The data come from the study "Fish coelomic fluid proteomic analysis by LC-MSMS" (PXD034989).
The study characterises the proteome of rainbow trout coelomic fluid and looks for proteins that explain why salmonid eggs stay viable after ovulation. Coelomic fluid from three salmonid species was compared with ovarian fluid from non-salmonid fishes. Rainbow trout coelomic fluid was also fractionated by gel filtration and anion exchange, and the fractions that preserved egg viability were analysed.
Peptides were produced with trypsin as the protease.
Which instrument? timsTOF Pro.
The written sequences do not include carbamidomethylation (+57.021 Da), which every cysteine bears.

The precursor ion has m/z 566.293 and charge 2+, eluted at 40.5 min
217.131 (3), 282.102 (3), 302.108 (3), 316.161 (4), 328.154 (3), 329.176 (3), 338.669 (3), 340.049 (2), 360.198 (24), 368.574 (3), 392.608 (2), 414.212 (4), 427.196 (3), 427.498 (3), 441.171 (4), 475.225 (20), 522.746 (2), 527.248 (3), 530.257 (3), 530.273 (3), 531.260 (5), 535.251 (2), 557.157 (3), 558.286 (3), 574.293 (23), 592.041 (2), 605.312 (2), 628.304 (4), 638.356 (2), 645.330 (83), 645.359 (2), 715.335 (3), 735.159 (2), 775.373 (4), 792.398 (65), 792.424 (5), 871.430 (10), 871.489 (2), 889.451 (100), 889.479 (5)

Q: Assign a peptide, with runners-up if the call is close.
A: LEPFAVDGQR
Estimated confidence: firm, 99%
Close rivals: none in contention

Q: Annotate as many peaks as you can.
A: y3 (360.198), y4 (475.225), internal PFAVD (530.257), b5 (558.286), y5 (574.293), y6-NH3 (628.304), y6 (645.330), y7-NH3 (775.373), y7 (792.398), y8 (889.451)

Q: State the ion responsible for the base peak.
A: The peak at m/z 889.451 is assigned to y8, which represents the last 8 residues (PFAVDGQR), charge 1+.

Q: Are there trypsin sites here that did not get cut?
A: Missed cleavages: none.

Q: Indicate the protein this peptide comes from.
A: Alpha-2-macroglobulin-like (LOC113067880, A0A6P6MHE1, Carassius auratus), residues 36 to 45 (not unique: other genes encoding it, 3).